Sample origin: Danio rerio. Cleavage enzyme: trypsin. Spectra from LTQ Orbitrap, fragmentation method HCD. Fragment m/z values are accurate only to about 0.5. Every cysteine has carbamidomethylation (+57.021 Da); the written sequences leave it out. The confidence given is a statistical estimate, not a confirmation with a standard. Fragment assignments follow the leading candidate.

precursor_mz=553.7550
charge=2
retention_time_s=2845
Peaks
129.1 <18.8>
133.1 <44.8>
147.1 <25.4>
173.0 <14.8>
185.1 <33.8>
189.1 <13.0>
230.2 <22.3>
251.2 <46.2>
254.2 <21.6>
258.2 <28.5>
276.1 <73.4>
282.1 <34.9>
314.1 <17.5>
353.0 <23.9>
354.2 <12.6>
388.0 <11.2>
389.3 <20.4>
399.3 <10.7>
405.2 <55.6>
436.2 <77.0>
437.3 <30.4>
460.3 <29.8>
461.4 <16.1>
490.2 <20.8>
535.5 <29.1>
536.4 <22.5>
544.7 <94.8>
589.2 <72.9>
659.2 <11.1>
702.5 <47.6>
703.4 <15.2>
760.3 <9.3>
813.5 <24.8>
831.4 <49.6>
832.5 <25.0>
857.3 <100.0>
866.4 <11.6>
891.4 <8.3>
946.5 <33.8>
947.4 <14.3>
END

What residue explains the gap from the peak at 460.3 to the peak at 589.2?
That is a gap of 128.9, so it matches glutamate (E) (residue mass 129.0).

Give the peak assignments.
129.1 is y1-H2O; 133.1 is a1; 147.1 is y1; 258.2 is y2-H2O or b2-H2O; 276.1 is b2 or y2; 389.3 is y3; 405.2 is b3; 460.3 is y4; 490.2 is a4; 544.7 is prec-H2O++; 589.2 is y5; 702.5 is y6; 703.4 is y6 iso1; 813.5 is y7-H2O or b7-H2O; 831.4 is y7; 832.5 is y7 iso1; 946.5 is y8; 947.4 is y8 iso1

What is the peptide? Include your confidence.
1. CDEIEALEK	0.99

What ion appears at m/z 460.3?
m/z 460.3 corresponds to y4, i.e. the last 4 residues (ALEK), charge 1+.

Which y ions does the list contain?
y1, y3, y4, y5, y6, y7 and y8.

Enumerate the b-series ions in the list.
b3.